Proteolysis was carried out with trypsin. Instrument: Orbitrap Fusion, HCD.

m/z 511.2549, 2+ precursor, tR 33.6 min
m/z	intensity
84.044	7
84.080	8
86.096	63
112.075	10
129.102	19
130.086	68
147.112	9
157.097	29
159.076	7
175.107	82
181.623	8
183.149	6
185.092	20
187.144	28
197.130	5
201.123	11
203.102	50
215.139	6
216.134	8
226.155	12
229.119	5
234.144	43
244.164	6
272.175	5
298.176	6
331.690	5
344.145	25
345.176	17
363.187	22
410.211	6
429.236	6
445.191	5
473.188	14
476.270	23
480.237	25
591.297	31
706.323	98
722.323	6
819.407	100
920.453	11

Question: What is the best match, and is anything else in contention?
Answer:
  TTIDDIESK (99%)

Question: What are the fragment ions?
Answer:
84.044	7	immonium E-H2O
84.080	8	immonium K-NH3
86.096	63	immonium L/I
112.075	10	unknown
129.102	19	y(1)-H2O
130.086	68	y(1)-NH3
147.112	9	y(1)
157.097	29	unknown
159.076	7	unknown
175.107	82	a(2)
181.623	8	unknown
183.149	6	unknown
185.092	20	b(2)-H2O
187.144	28	TI-CO internal
197.130	5	TI-H2O internal
201.123	11	ID-CO internal
203.102	50	b(2)
215.139	6	TI internal
216.134	8	y(2)-H2O
226.155	12	unknown
229.119	5	ID internal
234.144	43	y(2)
244.164	6	unknown
272.175	5	unknown
298.176	6	b(3)-H2O
331.690	5	unknown
344.145	25	IDD internal
345.176	17	y(3)-H2O
363.187	22	y(3)
410.211	6	y(7)²⁺
429.236	6	unknown
445.191	5	TIDD internal
473.188	14	DDIE internal
476.270	23	y(4)
480.237	25	unknown
591.297	31	y(5)
706.323	98	y(6)
722.323	6	unknown
819.407	100	y(7)
920.453	11	y(8)